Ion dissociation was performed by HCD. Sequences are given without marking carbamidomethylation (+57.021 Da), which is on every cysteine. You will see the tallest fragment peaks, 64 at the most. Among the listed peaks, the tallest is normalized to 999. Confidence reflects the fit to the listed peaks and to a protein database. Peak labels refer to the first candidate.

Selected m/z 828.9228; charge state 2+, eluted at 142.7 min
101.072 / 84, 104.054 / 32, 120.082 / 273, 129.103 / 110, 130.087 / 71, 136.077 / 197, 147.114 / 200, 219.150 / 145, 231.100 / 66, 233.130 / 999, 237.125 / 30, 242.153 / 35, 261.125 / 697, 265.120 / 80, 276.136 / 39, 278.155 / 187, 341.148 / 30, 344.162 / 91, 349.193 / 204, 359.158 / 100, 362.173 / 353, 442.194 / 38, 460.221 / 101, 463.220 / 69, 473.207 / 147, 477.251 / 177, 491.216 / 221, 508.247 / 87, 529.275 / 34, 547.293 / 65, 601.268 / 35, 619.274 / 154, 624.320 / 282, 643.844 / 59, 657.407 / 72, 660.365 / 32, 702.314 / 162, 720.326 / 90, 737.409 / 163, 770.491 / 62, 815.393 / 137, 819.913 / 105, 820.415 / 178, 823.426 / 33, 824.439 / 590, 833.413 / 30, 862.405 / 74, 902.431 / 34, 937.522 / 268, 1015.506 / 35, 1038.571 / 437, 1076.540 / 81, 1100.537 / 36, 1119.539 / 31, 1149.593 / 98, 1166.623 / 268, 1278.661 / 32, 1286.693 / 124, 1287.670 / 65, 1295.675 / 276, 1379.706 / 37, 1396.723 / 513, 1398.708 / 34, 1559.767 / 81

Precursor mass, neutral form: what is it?
Applying (m/z − 1.00728) × 2 yields 1655.831 Da.

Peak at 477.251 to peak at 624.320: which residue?
It works out to 147.069, which fits phenylalanine (F) (residue mass 147.068).

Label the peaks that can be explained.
{"a2": 233.13, "b2": 261.13, "y7": 824.44, "y12": 1396.72, "y9": 1038.57, "b3": 362.17, "y5": 624.32, "y11": 1295.68, "imm(F)": 120.08, "y8": 937.52, "y10": 1166.62, "b4": 491.22, "y3": 349.19, "y1": 147.11, "imm(Y)": 136.08, "y2": 278.16, "parent-NH3 2+": 820.42, "y4": 477.25, "y6": 737.41, "b6-H2O": 702.31, "b5": 619.27, "b4-H2O": 473.21, "b7-H2O": 815.39, "y1-H2O": 129.10, "parent-H2O 2+": 819.91, "y4-NH3": 460.22, "int. TEQ": 359.16, "b3-H2O": 344.16, "b6": 720.33, "imm(Q)": 101.07, "int. YT": 265.12, "y1-NH3": 130.09, "a4": 463.22, "int. TE": 231.10, "int. FQ": 276.14, "b5-H2O": 601.27, "b8-H2O": 902.43, "imm(M)": 104.05, "int. YT-CO": 237.13, "b7": 833.41, "int. TEQ-H2O": 341.15}

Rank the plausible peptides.
PYTEQTISLFQAMK (confidence 0.99)

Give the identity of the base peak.
The m/z 233.130 peak is a2, meaning the first 2 residues (PY), charge 1+, minus CO.

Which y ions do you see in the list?
y1, y2, y3, y4, y5, y6, y7, y8, y9, y10, y11 and y12.

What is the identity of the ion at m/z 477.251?
m/z 477.251 = y4; the last 4 residues (QAMK), charge 1+.